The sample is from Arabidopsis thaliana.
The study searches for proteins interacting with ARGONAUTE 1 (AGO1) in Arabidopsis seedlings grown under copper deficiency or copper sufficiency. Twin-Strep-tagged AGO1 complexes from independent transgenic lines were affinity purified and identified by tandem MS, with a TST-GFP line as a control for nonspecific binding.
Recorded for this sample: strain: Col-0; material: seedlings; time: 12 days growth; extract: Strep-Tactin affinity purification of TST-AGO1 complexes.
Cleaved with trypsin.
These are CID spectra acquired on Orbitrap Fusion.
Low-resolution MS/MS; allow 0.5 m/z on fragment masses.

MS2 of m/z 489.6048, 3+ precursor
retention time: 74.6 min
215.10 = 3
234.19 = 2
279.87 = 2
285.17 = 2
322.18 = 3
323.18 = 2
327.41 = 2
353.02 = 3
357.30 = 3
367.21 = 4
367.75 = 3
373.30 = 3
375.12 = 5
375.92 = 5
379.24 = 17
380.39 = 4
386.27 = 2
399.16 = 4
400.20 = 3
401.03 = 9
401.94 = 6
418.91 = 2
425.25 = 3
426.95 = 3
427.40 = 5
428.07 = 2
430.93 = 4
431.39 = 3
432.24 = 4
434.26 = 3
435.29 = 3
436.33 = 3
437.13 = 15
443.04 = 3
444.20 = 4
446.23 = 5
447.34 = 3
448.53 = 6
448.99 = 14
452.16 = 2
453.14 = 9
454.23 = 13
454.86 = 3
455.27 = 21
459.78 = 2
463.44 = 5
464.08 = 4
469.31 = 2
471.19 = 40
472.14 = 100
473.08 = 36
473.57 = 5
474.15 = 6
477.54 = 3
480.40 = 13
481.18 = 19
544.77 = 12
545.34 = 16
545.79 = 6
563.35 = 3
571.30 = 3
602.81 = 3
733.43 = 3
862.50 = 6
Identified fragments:
y2 322.18
y3 379.24
y6 733.43
b8 862.50
b10++ 544.77
y3 iso1 380.39
ID: TYVDALAQILGFR
Match probability: 85%
Not ruled out: other - 15%
Modified residues: none
Formula: C68H107N17O19
Precursor mass error: -0.2 ppm
Bonds covered: 4 of 12
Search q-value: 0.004
Observed mass: 1465.793 Da
Order not shown by the fragments: T1-A7, F12-R13